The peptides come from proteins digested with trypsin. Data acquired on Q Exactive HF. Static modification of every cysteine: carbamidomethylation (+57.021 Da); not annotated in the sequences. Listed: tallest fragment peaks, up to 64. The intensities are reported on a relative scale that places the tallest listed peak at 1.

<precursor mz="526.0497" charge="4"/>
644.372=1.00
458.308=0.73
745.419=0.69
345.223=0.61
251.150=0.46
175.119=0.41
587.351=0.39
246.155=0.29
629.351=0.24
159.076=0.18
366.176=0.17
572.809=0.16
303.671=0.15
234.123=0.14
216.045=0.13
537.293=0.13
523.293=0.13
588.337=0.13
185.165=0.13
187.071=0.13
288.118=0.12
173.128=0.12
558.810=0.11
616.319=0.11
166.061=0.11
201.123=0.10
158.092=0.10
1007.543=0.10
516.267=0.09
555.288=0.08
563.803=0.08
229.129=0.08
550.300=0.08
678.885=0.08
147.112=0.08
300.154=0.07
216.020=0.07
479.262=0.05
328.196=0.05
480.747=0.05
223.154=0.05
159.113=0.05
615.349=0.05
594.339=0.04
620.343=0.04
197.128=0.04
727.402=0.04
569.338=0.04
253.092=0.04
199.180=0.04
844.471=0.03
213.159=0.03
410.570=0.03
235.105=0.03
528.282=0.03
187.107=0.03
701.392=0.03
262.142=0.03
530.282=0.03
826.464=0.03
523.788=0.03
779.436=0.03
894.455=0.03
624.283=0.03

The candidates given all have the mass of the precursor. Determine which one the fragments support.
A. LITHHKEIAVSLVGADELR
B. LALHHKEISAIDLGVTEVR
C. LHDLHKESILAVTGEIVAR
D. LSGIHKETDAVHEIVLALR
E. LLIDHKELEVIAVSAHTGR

C.

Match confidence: 99%
Fragment ions:
158.092	y1-NH3
159.076	internal-TG
173.128	internal-SI-CO
175.119	y1
185.165	internal-IV-CO
187.071	internal-GE
201.123	internal-SI
213.159	internal-IV
223.154	a2
229.129	y2-NH3
246.155	y2
251.150	b2
253.092	internal-HD
288.118	internal-TGE
300.154	internal-GEI
328.196	y3-NH3
345.223	y3
366.176	b3
458.308	y4
479.262	b4
480.747	b8²⁺
528.282	b9-H2O²⁺
537.293	b9²⁺
569.338	y5-H2O
587.351	y5
616.319	b5
620.343	b11-H2O²⁺
629.351	b11²⁺
644.372	y6
678.885	b12²⁺
745.419	y7